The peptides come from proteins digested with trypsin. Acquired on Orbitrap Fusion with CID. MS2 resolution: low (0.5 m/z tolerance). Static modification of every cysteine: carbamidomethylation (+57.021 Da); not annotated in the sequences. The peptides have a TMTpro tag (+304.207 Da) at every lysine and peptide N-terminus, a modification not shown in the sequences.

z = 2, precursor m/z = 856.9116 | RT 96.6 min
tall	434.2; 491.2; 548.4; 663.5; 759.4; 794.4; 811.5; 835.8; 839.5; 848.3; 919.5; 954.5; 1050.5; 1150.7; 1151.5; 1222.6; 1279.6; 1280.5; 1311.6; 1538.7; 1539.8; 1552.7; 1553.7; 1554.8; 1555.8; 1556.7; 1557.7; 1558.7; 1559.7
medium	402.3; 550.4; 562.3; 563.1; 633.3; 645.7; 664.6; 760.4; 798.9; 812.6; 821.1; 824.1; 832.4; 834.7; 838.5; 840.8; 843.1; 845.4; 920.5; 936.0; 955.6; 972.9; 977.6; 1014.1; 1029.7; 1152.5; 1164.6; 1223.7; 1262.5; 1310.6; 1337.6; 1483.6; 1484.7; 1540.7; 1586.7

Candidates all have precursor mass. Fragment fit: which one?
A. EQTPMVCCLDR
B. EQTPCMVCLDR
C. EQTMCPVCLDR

(C)

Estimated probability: 0.99
Interpreted peaks:
| m/z | ion |
|---|---|
| 434.2 | b1 |
| 562.3 | b2 |
| 663.5 | b3 |
| 664.6 | b3 iso1 |
| 759.4 | y6 |
| 760.4 | y6 iso1 |
| 794.4 | b4 |
| 848.3 | precursor-H2O²⁺ |
| 919.5 | y7 |
| 920.5 | y7 iso1 |
| 954.5 | b5 |
| 955.6 | b5 iso1 |
| 1050.5 | y8 |
| 1150.7 | b7 |
| 1151.5 | y9 |
| 1152.5 | y9 iso1 |
| 1262.5 | y10-NH3 |
| 1279.6 | y10 |
| 1280.5 | y10 iso1 |
| 1310.6 | b8 |
| 1538.7 | b10 |
| 1539.8 | b10 iso1 |